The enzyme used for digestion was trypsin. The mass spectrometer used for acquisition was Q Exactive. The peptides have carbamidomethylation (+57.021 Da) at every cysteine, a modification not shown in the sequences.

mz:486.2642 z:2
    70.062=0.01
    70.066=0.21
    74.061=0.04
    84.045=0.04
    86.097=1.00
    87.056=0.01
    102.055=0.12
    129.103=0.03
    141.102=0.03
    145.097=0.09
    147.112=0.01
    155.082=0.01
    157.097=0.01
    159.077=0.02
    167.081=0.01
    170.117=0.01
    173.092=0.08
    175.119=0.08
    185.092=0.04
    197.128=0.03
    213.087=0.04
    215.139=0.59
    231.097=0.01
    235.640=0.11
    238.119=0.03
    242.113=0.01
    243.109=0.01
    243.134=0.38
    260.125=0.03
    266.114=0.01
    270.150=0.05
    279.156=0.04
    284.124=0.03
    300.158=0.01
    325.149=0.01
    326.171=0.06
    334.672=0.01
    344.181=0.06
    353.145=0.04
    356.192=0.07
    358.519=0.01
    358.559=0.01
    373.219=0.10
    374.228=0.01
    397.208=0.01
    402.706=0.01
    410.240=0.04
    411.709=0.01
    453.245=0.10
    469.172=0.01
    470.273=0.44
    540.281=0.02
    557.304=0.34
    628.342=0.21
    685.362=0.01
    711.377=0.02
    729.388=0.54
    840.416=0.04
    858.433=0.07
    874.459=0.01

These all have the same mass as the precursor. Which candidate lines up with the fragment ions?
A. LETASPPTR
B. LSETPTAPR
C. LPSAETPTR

LETASPPTR, choice A. Matched b and y ions stand at 11 for A, 2 for B and 3 for C.

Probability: 0.99
Fragment ions:
  86.10 imm L/I
  215.14 a2+
  729.39 y7+
  470.27 y4+
  243.13 b2+
  557.30 y5+
  628.34 y6+
  70.07 imm P
  102.06 imm E
  235.64 y4++
  453.25 y4-NH3+
  373.22 y3+
  145.10 TA-CO internal
  175.12 y1+
  173.09 TA internal
  858.43 y8+
  356.19 y3-NH3+
  344.18 b3+
  326.17 b3-H2O+
  270.15 y5-H2O++
  213.09 ET-H2O internal
  74.06 imm T
  840.42 y8-H2O+
  84.05 imm E-H2O
  185.09 SP internal
  279.16 y5++
  260.13 TAS internal
  159.08 AS internal
  711.38 y7-H2O+
  540.28 y5-NH3+
  231.10 ET internal
  397.21 b4-H2O+
  167.08 SP-H2O internal
  242.11 TAS-H2O internal
  157.10 SP-CO internal
  155.08 TA-H2O internal